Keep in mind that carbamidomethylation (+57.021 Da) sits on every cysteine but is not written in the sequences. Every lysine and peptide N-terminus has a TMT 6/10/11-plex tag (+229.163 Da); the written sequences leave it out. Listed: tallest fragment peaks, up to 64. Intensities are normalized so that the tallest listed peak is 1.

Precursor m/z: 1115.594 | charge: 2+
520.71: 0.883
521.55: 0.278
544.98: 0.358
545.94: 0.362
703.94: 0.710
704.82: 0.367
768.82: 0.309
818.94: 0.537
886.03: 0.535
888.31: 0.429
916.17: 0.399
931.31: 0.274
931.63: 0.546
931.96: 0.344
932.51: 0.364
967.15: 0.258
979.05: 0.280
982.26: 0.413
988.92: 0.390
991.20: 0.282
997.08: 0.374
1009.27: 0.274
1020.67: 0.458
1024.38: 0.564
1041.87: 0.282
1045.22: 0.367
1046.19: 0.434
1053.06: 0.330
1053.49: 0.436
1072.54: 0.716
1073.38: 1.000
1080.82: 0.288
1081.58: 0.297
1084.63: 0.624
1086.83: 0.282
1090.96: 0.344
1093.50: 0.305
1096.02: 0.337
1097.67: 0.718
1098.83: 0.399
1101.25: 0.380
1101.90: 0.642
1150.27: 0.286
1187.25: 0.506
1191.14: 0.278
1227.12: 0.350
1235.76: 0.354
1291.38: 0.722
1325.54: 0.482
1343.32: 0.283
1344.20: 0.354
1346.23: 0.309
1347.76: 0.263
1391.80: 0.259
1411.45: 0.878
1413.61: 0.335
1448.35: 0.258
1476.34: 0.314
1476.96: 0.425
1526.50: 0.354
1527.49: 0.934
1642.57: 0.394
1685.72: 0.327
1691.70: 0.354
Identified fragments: y5 544.98 | y13 1411.45 | y14 +N(deam) 1526.50 | b4 703.94 | b5 +N(deam) 818.94 | b7 +LL 1045.22 | b10 +SPD 1344.20 | b13 +LID 1685.72 | b4 iso1 704.82
Peptide: DMIDN(deam)LLSPDLIDGVLTR (low, 50%)
Observed mass: 2229.173 Da

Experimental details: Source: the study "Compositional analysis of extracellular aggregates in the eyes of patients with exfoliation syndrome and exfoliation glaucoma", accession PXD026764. The origin of the sample is Homo sapiens. Experimental condition: material: lens capsule; fraction: 21% acetonitrile elution step. The digesting enzyme was trypsin. Peptides were fragmented with CID and the spectra were recorded on Orbitrap Fusion. Fragment m/z values are accurate only to about 0.5.